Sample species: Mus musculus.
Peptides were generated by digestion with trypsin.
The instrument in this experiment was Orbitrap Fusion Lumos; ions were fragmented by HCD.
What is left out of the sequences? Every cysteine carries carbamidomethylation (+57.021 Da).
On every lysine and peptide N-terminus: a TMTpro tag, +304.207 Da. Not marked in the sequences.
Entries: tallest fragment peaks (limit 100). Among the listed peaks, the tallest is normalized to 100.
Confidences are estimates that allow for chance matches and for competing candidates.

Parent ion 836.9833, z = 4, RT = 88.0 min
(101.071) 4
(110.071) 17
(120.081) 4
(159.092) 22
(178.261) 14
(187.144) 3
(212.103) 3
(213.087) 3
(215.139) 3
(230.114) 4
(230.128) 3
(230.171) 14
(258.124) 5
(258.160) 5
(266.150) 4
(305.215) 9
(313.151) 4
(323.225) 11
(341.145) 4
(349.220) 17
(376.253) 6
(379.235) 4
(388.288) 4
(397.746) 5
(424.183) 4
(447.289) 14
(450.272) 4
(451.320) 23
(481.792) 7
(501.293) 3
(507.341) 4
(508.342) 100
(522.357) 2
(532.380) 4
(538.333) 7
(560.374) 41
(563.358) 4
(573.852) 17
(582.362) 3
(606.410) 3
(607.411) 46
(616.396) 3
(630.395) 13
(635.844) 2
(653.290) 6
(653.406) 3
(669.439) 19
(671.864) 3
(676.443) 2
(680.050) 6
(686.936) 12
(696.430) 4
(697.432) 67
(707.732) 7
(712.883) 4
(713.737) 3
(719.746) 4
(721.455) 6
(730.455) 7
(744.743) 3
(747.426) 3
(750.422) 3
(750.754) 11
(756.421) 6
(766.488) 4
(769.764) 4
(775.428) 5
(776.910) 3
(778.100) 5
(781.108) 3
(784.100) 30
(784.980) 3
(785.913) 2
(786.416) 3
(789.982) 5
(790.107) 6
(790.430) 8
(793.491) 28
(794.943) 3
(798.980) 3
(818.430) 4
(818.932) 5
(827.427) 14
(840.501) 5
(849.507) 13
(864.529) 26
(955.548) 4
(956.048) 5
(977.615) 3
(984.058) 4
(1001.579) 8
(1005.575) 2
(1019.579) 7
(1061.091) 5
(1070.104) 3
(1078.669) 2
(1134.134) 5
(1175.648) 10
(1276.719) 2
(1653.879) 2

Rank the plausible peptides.
AALHPPALAILSHTPDGATQTIAWVGK
ID confidence: near certain
Next best: nothing close

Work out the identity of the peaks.
508.342 -> y(2) | 697.432 -> b(4) | 607.411 -> y(3) | 560.374 -> b(3) | 793.491 -> y(4) | 864.529 -> y(5) | 451.320 -> y(1) | 159.092 -> imm. W | 669.439 -> a(4) | 349.220 -> b(4)^2 | 573.852 -> b(9)^2 | 110.071 -> imm. H | 447.289 -> b(2) | 630.395 -> b(10)^2 | 849.507 -> b(14)^2 | 686.936 -> b(11)^2 | 1175.648 -> b(21)-H2O^2 | 305.215 -> tag ion | 481.792 -> b(7)^2 | 1019.579 -> b(18)^2 | 730.455 -> b(12)^2 | 538.333 -> b(8)^2 | 376.253 -> b(1) | 756.421 -> b(20)^3 | 680.050 -> b(18)^3 | 790.107 -> b(21)^3 | 789.982 -> b(13)-H2O^2 | 258.124 -> internal AW | 956.048 -> b(16)^2 isotope | 1134.134 -> b(20)^2 | 1061.091 -> b(19)-H2O^2 | 840.501 -> b(14)-H2O^2 | 397.746 -> b(5)^2 | 450.272 -> internal PPALA | 101.071 -> imm. Q | 230.114 -> internal TQ | 532.380 -> a(3) | 984.058 -> b(17)^2 | 379.235 -> internal PPAL | 266.150 -> internal PPA | 341.145 -> internal PDGA | 955.548 -> b(16)^2 | 563.358 -> internal PPALAI | 977.615 -> y(6) | 213.087 -> internal PD | 713.737 -> b(19)^3 | 1070.104 -> b(19)^2 | 215.139 -> internal TI | 798.980 -> b(13)^2 | 230.128 -> internal AW-CO | 187.144 -> internal TI-CO | 212.103 -> internal TQ-H2O | 1276.719 -> b(23)^2 | 1078.669 -> y(7)

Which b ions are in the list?
b1, b2, b3, b4, b5, b7, b8, b9, b10, b11, b12, b13, b14, b16, b17, b18, b19, b20, b21 and b23.

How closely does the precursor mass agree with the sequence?
Theoretical m/z 836.9798; mass error +4.2 ppm.